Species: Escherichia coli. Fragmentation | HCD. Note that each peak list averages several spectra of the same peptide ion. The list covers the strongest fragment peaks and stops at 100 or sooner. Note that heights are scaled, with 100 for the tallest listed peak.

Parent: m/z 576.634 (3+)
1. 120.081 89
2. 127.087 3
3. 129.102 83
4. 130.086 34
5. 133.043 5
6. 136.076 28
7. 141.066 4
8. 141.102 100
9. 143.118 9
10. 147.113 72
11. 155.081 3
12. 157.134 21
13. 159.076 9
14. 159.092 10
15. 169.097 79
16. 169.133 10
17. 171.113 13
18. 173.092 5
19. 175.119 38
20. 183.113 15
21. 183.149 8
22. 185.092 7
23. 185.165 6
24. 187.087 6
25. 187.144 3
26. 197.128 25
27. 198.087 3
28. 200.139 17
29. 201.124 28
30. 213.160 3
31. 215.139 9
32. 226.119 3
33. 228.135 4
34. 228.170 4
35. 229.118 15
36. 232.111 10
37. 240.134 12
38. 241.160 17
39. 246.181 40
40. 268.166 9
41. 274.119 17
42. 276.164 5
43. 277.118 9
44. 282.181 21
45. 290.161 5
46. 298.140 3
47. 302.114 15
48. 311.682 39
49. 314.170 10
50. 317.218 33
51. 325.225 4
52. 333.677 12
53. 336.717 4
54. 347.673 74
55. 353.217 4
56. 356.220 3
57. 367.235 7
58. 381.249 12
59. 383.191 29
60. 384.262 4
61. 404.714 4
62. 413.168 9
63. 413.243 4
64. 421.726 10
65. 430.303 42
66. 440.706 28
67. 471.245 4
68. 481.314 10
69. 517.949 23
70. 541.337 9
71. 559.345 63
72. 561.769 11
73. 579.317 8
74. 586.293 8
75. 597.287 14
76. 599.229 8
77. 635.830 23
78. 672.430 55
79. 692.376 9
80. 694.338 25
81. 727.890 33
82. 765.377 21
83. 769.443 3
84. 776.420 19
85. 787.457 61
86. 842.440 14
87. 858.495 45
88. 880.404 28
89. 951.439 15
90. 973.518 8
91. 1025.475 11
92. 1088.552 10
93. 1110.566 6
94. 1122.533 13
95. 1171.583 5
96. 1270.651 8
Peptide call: APAIVM[Carbamidomethyl]DDADLELAVK [0.80] / APAIVM[Carbamidomethyl]DDADIELAVK [0.20]
Fragment assignments for the leading candidate: 141.10: a2 | 129.10: y1-H2O | 169.10: b2 | 147.11: y1 | 559.35: y5 | 787.46: y7 | 672.43: y6 | 858.50: y8 | 430.30: y4 | 246.18: y2 | 130.09: y1-NH3 | 317.22: y3 | 282.18: internal PAI | 381.25: internal PAIV | 240.13: b3 | 314.17: internal ELA | 1088.55: y10 | 541.34: y5-H2O | 973.52: y9 | 228.17: y2-H2O | 336.72: y6 2+ | 353.22: b4 | 413.24: internal ELAV | 325.23: a4 | 471.25: internal DLEL | 356.22: internal LEL | 769.44: y7-H2O